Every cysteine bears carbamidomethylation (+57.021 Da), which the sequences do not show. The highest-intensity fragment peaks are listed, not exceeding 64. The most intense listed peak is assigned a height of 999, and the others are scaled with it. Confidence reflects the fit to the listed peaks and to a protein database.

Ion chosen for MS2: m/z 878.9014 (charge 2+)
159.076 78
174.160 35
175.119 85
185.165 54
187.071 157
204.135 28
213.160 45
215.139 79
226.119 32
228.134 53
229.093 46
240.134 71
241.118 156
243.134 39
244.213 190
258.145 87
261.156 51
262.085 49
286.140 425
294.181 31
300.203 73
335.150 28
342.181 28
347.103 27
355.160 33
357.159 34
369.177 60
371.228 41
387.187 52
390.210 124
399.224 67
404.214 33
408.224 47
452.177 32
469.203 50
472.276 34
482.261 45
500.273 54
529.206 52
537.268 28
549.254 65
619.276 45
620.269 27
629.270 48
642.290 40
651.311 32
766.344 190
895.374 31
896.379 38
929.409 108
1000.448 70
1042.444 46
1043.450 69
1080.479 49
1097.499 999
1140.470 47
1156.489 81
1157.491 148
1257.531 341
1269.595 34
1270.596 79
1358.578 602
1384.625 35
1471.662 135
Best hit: N[+0.9840]AVITCPAYFNDSQR
Est. probability: 98%
Could also be: nothing close
Precursor mass error: -0.2 ppm
Intensity explained: 68%
Bond coverage: 11 of 14
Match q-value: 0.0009
Observed mass: 1755.788 Da
Residues whose order the peaks leave open: N1-A2, N11-D12, S13-Q14
Peak assignments: 175.119 (y1), 390.210 (y3), 619.276 (y5), 766.344 (y6), 929.409 (y7), 1000.448 (y8), 1097.499 (y9), 549.254 (y9 2+), 1257.531 (y10), 629.270 (y10 2+), 1358.578 (y11), 1471.662 (y12), 187.071 (b2), 286.140 (b3), 399.224 (b4), 500.273 (b5), 1080.479 (y9-NH3), 620.269 (y10-H2O 2+), 482.261 (b5-H2O), 642.290 (b6-H2O), 159.076 (a2), 258.145 (a3), 371.228 (a4), 472.276 (a5), 185.165 (internal-VI-CO), 213.160 (internal-VI), 215.139 (internal-IT), 262.085 (internal-TC)

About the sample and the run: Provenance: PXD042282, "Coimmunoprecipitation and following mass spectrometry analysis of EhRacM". The sample under study is from Entamoeba histolytica HM-1:IMSS. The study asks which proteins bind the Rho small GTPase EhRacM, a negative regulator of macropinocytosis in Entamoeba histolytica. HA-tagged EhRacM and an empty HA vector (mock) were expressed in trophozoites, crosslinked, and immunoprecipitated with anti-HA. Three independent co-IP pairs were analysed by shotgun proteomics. Experimental condition: strain: HM-1:IMSS; material: trophozoites; genotype: empty vector (pEhEx-HA mock); treatment: DSP crosslinking; medium: BIS medium; extract: anti-HA co-immunoprecipitation eluate. Proteins were cut into peptides with trypsin. Instrument for these spectra: Orbitrap Fusion Lumos.